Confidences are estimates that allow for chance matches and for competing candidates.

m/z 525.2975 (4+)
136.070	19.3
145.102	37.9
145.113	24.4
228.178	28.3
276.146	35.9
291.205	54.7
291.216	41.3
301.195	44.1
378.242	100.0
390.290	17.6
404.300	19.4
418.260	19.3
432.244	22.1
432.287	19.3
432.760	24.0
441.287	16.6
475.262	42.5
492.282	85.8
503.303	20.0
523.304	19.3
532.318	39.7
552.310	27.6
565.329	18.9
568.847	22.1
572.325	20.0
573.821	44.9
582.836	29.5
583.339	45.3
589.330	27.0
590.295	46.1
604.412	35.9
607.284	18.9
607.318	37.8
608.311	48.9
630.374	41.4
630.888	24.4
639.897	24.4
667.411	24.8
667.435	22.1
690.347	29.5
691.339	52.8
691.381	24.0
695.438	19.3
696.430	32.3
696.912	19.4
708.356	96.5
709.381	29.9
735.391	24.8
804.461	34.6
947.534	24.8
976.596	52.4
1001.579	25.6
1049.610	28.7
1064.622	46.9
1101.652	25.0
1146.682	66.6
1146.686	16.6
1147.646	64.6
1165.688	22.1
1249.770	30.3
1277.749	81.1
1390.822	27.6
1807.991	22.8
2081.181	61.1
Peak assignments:
- 291.216: y1
- 378.242: y2
- 492.282: y3
- 607.318: y4
- 708.356: y5
- 276.146: b1
- 976.596: b6
- 532.318: b7++
- 582.836: b8++
- 1277.749: b9
- 1390.822: b10
- 1807.991: b14
- 475.262: y3-NH3
- 590.295: y4-NH3
- 690.347: y5-H2O
- 691.339: y5-NH3
- 523.304: b7-H2O++
- 1147.646: b8-NH3
- 573.821: b8-H2O++
- 630.374: b9-H2O++
- 667.411: a3
- 583.339: int. PALSTI
Top hit: (+144.10)-MFK(+144.10)PALSTIITDNSK(+144.10) [firm]
Modifications: an iTRAQ 4-plex tag on the N-terminus, an iTRAQ 4-plex tag on K3 and an iTRAQ 4-plex tag on K15
Elemental formula: C86[13C]9H160N21[15N]3O26S
Precursor error: -12.4 ppm
Matched intensity: 47%
From protein: CBS domain-containing protein CBSCBSPB3 (CBSCBSPB3, Q9LF97)

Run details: The sample analysed here came from Arabidopsis thaliana. Root membrane proteins were digested with trypsin, labelled with iTRAQ 4-plex and fractionated by SCX. LC-MS/MS ran on a Waters Q-TOF Premier (replicate 1) or an AB SCIEX TripleTOF 5600 (replicates 2 and 3). Proteins were cut into peptides with trypsin. The spectra were recorded on TripleTOF 5600.